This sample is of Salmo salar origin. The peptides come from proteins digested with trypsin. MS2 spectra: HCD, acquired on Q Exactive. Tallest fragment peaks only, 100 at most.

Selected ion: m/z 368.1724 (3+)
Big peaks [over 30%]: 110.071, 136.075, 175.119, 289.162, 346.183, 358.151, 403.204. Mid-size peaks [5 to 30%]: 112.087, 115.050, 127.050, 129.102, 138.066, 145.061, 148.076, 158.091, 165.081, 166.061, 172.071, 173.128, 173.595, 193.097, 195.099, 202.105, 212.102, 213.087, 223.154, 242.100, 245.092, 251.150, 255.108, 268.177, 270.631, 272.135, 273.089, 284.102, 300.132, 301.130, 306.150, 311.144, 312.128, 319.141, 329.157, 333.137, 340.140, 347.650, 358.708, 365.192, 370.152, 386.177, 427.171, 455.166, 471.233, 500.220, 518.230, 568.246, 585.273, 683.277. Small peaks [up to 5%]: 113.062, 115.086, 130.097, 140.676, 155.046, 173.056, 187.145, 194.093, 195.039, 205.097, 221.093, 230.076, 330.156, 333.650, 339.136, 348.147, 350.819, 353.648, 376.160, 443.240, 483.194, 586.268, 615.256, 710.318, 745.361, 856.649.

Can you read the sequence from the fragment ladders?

Given a precursor m/z of 368.1724 and a charge of 3+, the neutral mass equals 1101.495 Da.

Beginning at water plus a proton (19.018), read the y ions from the C-terminus:
y1 175.119: +156.101 = R
y2 289.162: +114.043 = N
y3 346.183: +57.021 = G
y4 403.204: +57.021 = G
y5 518.230: +115.026 = D
y7 745.361: +227.131 = possibly A + R, or L/I + N, or Q + V
MH+ minus the last y ion: 357.14 = a stretch that the mass alone does not identify

b ladder (N-terminus first), start = proton (1.007):
b2 221.093: +220.086 = possibly G + Y
b3 358.151: +137.058 = H
b4 471.233: +113.082 = L/I
b5 585.273: +114.040 = N

These steps get as far as (220.086 Da)HLNDGGNR, leaving the gaps open. L is written for L/I.

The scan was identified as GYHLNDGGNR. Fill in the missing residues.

Gap 220.086 -> GY (220.085)
Whole peptide: calculated 1101.495 Da, measured 1101.495.

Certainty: 99%
What each peak is: Imm-H at 110.071, y4 at 403.204, y3 at 346.183, y2 at 289.162, y1 at 175.119, Imm-Y at 136.075, b3 at 358.151, y2-NH3 at 272.135, b3-H2O at 340.140, a2 at 193.097, y5 at 518.230, b4 at 471.233, int(YH) at 301.130, y3-NH3 at 329.157, y1-NH3 at 158.091, int(HL) at 251.150, y5-H2O at 500.220, int(HL-CO) at 223.154, Imm-R-NH3 at 112.087, y3 2+ at 173.595, int(GN) at 172.071, int(GG) at 115.050, b5 at 585.273, y4 2+ at 202.105, y4-NH3 at 386.177, b5-NH3 at 568.246, y3-NH3 2+ at 165.081, int(HLN) at 365.192, b6-NH3 at 683.277, int(DG-CO) at 145.061, a4 at 443.240, y7 at 745.361, b2 at 221.093, int(DG) at 173.056, a3 at 330.156, int(ND) at 230.076